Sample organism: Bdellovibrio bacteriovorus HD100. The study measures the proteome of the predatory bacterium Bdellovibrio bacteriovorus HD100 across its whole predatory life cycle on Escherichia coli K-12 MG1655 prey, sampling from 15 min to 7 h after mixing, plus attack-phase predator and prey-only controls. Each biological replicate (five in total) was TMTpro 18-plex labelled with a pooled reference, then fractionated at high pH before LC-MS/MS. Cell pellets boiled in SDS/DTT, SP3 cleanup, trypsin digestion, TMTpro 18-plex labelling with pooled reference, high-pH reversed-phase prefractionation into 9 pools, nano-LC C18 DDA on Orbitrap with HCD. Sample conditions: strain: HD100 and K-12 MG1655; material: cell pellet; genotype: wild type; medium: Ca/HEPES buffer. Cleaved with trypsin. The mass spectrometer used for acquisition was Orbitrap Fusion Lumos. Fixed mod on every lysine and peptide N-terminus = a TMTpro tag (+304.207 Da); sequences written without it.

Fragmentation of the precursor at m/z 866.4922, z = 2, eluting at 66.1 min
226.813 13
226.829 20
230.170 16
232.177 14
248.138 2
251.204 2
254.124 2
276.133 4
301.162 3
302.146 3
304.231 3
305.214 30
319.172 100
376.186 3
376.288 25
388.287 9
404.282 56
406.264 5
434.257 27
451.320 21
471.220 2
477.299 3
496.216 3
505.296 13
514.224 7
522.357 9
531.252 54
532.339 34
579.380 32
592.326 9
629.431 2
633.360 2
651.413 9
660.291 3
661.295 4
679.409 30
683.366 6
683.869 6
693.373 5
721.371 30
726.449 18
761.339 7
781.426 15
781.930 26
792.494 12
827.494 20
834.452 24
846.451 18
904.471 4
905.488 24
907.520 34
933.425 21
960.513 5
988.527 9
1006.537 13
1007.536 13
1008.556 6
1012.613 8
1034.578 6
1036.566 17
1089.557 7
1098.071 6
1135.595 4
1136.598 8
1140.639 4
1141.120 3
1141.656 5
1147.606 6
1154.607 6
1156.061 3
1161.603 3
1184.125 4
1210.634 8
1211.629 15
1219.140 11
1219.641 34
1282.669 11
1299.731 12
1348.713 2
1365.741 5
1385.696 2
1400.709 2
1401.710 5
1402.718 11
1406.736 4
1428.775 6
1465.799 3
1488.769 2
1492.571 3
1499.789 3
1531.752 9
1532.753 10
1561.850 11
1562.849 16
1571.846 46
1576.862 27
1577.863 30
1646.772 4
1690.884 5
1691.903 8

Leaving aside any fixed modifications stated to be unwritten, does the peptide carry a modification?
No modification to report.

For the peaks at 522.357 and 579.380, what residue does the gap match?
Delta = 57.023; match: glycine (G) (residue mass 57.021).

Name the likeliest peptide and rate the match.
EASELATFGAK (99%)

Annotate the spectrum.
FGA internal at 276.13; whole tag at 305.21; a1 at 406.26; b1 at 434.26; y1 at 451.32; a2 at 477.30; b2 at 505.30; y2 at 522.36; y3 at 579.38; b3 at 592.33; a4 at 693.37; b4 at 721.37; y4 at 726.45; y5 at 827.49; b5 at 834.45; b6 at 905.49; b7-18 at 988.53; b7 at 1006.54; b7 13C at 1007.54; b8-18 at 1135.60; b9 at 1210.63
Apparently also in the isolation window: VQFIDEPVKATTEPDGSR, 3+, precursor 866.47. Ions: y3 at 319.17; y5 at 531.25; b2 at 532.34; y6 at 660.29; b3 at 679.41; y7 at 761.34; b4 at 792.49; b5 at 907.52; y9 at 933.43; b6 at 1036.57; y12 at 1561.85; y13 at 1690.88